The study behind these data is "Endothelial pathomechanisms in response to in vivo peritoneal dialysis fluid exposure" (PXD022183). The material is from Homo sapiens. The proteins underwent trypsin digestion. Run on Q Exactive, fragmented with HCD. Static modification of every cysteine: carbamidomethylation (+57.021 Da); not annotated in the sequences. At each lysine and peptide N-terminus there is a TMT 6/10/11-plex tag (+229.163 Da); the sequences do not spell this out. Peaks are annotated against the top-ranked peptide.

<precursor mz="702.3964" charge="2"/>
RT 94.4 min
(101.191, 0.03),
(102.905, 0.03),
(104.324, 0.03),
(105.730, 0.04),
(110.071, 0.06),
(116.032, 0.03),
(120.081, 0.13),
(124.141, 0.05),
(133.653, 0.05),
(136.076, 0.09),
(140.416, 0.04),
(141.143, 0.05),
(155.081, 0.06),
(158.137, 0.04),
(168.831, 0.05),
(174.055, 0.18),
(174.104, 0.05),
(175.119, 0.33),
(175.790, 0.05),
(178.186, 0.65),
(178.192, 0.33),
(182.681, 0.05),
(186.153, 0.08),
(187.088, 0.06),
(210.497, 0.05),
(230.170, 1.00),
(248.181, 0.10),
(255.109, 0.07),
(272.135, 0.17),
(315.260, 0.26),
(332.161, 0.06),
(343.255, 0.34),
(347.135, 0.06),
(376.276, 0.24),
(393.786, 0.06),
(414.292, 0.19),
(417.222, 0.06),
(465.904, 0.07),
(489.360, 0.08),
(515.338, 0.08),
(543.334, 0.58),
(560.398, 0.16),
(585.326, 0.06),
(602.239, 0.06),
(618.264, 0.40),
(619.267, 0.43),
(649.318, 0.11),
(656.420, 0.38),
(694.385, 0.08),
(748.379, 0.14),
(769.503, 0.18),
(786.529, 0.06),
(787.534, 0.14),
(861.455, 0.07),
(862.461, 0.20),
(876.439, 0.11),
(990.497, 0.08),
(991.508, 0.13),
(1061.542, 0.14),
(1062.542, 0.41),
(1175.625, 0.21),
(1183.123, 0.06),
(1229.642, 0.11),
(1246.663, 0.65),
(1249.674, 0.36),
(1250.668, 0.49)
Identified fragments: 175.12 y1; 417.22 y3; 748.38 y5; 861.46 y6; 990.50 y7; 1061.54 y8; 343.26 b1; 414.29 b2; 543.33 b3; 656.42 b4; 769.50 b5; 272.14 y2-NH3; 618.26 y4-NH3; 315.26 a1; 515.34 a3; 230.17 whole tag
Rank 1: LAEIIW[+31.9898]QNR
Probability correct: 0.90
Modifications: dioxidation on W6; Formula: C60[13C]4H103N16[15N]O18; Calculated monoisotopic mass: 1402.7772 Da; Backbone bonds with an ion: 7 of 8; Observed mass: 1402.778 Da